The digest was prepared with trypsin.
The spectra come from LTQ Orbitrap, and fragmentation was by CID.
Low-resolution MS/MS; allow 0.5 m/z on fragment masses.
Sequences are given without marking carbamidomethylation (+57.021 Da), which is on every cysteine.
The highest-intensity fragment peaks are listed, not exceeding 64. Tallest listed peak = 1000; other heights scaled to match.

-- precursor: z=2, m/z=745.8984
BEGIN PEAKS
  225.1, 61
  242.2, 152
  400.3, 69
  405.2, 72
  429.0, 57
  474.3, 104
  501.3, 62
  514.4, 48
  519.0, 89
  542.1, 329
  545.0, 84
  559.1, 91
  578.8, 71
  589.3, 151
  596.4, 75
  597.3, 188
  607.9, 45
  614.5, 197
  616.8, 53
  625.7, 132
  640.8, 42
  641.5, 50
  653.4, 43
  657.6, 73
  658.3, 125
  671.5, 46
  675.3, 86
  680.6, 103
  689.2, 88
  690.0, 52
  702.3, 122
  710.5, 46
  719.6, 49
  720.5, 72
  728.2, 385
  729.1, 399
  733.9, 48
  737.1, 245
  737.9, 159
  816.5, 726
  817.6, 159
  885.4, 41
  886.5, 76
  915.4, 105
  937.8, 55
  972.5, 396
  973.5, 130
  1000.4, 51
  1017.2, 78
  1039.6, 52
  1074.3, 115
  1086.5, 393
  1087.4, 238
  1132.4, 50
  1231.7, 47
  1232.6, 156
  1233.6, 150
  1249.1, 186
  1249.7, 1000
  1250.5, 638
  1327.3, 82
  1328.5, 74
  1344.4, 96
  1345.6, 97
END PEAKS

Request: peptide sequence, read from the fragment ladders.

Precursor m/z 745.8984 at 2+ works out to 1489.782 Da neutral mass.

Start at 19.018 (water plus a proton) and follow the y series from the C-terminus:
y ion 474.3: +455.3 = an unassigned stretch
y ion 589.3: +115.0 = D
y ion 702.3: +113.0 = L/I
y ion 816.5: +114.2 = N
y ion 915.4: +98.9 = V
y ion 972.5: +57.1 = G
y ion 1086.5: +114.0 = N
y ion 1249.7: +163.2 = Y
Difference between MH+ and the last y ion: 241.1 = possibly K/Q + L/I (order not shown)

b ions, from the N-terminus, starting at a proton (1.007):
b2 242.2: +241.2 = possibly K/Q + L/I (order not shown)
b3 405.2: +163.0 = Y
b4 519.0: +113.8 = N
b ion 675.3: +156.3 = possibly R, or G + V (order not shown)
b ion 1132.4: +457.1 = an unassigned stretch
Difference between MH+ less water and the last b ion: 340.4 = an unassigned stretch

Given the precursor mass, the b ion at 1132.4 and the y ion at 474.3 break bonds that are 114.9 apart: D

That gives [gap 241.2]YNGVNLDD[gap 340.4]; these steps do not settle the rest. Leu and Ile weigh the same, so both are written L.

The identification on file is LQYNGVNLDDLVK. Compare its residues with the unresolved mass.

The gap of 241.2 is LQ, calculated 241.143.
The gap of 340.4 is LVK, calculated 340.247.
The peptide's calculated mass is 1489.778 Da.

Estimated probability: 0.99
Identified fragments:
225.1,b2-NH3
242.2,b2
405.2,b3
474.3,y4
501.3,b4-H2O
519.0,b4
559.1,b5-NH3
589.3,y5
625.7,y11^2
658.3,b6-NH3
675.3,b6
689.2,y12^2
702.3,y6
737.1,precursor-H2O^2
816.5,y7
817.6,y7 isotope
885.4,b8-NH3
915.4,y8
972.5,y9
973.5,y9 isotope
1000.4,b9-NH3
1086.5,y10
1087.4,y10 isotope
1132.4,b10
1231.7,y11-H2O
1232.6,y11-NH3
1233.6,y11-NH3 isotope
1249.7,y11